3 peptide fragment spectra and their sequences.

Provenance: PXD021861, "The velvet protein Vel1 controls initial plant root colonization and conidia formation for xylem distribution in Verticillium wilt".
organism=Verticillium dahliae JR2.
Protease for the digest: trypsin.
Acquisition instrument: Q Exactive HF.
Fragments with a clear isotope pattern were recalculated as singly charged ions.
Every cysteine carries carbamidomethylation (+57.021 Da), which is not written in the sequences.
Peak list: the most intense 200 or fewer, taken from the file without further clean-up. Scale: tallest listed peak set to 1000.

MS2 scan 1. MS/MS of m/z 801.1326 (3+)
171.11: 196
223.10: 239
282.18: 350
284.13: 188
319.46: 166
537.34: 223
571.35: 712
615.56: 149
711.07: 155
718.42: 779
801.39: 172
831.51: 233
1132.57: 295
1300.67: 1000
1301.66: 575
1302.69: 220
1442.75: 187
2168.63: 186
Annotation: y(5) (571.35), y(6) (718.42), y(7) (831.51), y(12) (1300.67), y(14) (1442.75), b(2) (171.11), internal PLA (282.18), internal PAD (284.13), internal PALLAA (537.34)
Sequence: AVLPLAPALLAAPADADIFPVSLR
Confidence: 0.90
Residues whose order the peaks leave open: A1-V2, L3-L10, P13-D17, P20-R24

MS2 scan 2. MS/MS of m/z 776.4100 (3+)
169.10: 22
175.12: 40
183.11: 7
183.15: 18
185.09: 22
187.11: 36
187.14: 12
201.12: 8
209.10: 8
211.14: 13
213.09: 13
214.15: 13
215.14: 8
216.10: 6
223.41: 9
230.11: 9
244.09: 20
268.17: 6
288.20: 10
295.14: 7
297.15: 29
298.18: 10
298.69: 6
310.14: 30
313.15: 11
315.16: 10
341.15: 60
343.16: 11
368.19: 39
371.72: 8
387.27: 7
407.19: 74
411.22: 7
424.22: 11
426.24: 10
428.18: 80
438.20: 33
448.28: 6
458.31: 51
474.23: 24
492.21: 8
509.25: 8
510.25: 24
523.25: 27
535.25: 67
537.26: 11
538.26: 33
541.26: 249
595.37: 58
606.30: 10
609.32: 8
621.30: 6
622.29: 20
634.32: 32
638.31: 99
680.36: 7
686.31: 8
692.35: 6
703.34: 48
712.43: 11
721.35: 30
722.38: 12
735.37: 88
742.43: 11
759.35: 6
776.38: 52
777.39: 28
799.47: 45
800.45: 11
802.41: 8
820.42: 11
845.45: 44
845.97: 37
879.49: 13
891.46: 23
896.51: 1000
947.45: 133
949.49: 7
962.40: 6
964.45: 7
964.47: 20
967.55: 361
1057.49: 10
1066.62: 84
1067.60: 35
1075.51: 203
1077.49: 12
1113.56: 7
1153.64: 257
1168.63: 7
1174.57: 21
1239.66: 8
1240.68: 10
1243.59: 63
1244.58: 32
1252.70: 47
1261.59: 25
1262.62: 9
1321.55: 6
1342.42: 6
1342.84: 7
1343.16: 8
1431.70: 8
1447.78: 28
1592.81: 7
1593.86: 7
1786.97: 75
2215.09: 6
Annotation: y(1) (175.12), y(2) (288.20), y(3) (387.27), y(4) (458.31), y(5) (595.37), y(6) (742.43), y(6) 2+ (371.72), y(7) (799.47), y(8) (896.51), y(9) (967.55), y(10) (1066.62), y(11) (1153.64), y(12) (1252.70), y(16) 2+ (845.45), y(17) (1786.97), b(2) (211.14), b(3) (298.18), b(4) (426.24), b(5) (541.26), b(6) (638.31), b(7) (735.37), b(9) (947.45), b(10) (1075.51), b(11) (1174.57), b(12) (1261.59), b(14) (1431.70), y(8)-NH3 (879.49), b(5)-H2O (523.25), b(6)-NH3 (621.30), b(10)-H2O (1057.49), b(12)-H2O (1243.59), b(12)-NH3 (1244.58), a(2) (183.15), internal AP (169.10), internal PS (185.09), internal VS (187.11), internal HA (209.10), internal DP (213.09), internal SQ (216.10), internal QD (244.09), internal VAP (268.17), internal PSQ-H2O (295.14), internal QVS-H2O (297.15), internal DPP (310.14), internal PSQ (313.15), internal QVS (315.16), internal QDP (341.15), internal DQV (343.16), internal DPPP (407.19), internal PSQD (428.18), internal QDPP (438.20), internal PGFHA (510.25), internal PPPDQ (535.25), internal PPDQV (537.26), internal PGFHAV (609.32), internal PPPDQV (634.32)
Sequence: LPSQDPPPDQVSVAPGFHAVLR
Confidence: 0.95
Residues whose order the peaks leave open: L1-P2, P8-D9

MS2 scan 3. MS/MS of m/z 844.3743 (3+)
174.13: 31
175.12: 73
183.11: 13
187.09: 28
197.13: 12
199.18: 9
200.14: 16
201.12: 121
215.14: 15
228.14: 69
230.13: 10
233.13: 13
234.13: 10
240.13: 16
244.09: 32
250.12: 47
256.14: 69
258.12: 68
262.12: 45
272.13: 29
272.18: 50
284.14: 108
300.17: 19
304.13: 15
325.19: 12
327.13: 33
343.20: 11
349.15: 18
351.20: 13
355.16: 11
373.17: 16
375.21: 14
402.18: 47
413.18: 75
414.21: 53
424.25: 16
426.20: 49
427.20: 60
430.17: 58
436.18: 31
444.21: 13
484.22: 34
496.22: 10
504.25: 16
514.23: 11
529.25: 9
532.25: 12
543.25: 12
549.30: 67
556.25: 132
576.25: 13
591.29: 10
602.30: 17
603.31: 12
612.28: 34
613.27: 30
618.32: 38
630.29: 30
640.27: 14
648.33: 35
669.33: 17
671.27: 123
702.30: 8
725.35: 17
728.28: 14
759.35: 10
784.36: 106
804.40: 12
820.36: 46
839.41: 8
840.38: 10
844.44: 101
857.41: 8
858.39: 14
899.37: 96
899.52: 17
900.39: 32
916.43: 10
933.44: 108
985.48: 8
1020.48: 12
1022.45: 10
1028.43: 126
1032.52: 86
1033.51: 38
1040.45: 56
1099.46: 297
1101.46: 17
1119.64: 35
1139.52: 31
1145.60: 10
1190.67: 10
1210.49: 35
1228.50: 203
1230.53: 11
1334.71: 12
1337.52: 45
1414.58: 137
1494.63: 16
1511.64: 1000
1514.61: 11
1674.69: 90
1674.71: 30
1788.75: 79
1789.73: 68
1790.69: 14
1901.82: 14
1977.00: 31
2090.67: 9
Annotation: y(1) (175.12), y(3) (427.20), y(4) (556.25), y(5) (671.27), y(6) (784.36), y(7) (899.37), y(8) (1028.43), y(9) (1099.46), y(10) (1228.50), y(11) (1414.58), y(12) (1511.64), y(13) (1674.71), y(14) (1788.75), y(15) (1901.82), b(2) (201.12), b(4) (373.17), b(5) (444.21), b(6) (630.29), b(8) (857.41), b(9) (1020.48), y(5)-H2O 2+ (327.13), y(10)-H2O (1210.49), y(12)-NH3 (1494.63), b(2)-H2O (183.11), b(3)-H2O (240.13), b(4)-H2O (355.16), b(5)-H2O (426.20), b(6)-H2O (612.28), b(7)-H2O (725.35), b(8)-H2O (839.41), b(8)-NH3 (840.38), a(6) (602.30), internal IN-CO (200.14), internal IN (228.14), internal AW-CO (230.13), internal GDA (244.09), internal PW-CO (256.14), internal AW (258.12), internal VGD (272.13), internal WI-CO (272.18), internal PW (284.14), internal WI (300.17), internal PWE (413.18), internal WIN (414.21), internal GDAW (430.17), internal PWEA (484.22), internal YPWE (576.25)
Sequence: TVGDAWINYPWEAEDIDEHDR
Confidence: 0.99
Residues whose order the peaks leave open: T1-V2, G3-D4, H19-D20